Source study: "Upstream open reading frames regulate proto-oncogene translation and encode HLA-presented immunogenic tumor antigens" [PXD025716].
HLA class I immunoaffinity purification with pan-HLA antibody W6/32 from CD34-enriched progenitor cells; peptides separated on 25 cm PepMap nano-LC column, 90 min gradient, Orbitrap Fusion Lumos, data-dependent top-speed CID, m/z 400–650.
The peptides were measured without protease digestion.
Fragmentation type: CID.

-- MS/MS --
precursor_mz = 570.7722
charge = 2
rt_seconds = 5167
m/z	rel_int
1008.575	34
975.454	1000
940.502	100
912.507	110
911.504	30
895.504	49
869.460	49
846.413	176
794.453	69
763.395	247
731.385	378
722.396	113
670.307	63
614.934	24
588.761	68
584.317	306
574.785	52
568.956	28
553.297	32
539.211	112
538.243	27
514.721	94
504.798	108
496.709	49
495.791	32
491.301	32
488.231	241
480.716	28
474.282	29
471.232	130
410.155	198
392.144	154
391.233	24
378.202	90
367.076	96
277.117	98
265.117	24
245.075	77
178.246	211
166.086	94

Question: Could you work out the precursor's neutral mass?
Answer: 1139.530 Da, calculated as (m/z − 1.00728) × 2.

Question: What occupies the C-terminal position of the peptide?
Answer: F, phenylalanine.

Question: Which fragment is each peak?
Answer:
- y1, 166.086
- internal DE, 245.075
- y2-H2O, 277.117
- y3-H2O, 392.144
- y3, 410.155
- b4, 471.232
- b8²⁺, 488.231
- y4-H2O, 539.211
- b5, 584.317
- y5, 670.307
- b6, 731.385
- b7, 846.413
- b8, 975.454

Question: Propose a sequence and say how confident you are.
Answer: HYGLLFDEF (near certain, 99%)

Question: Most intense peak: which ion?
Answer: The annotation at m/z 975.454 is b8, which stands for the first 8 residues (HYGLLFDE), charge 1+.

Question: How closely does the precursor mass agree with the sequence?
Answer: Error in ppm: +1.0 (calculated m/z 570.7717).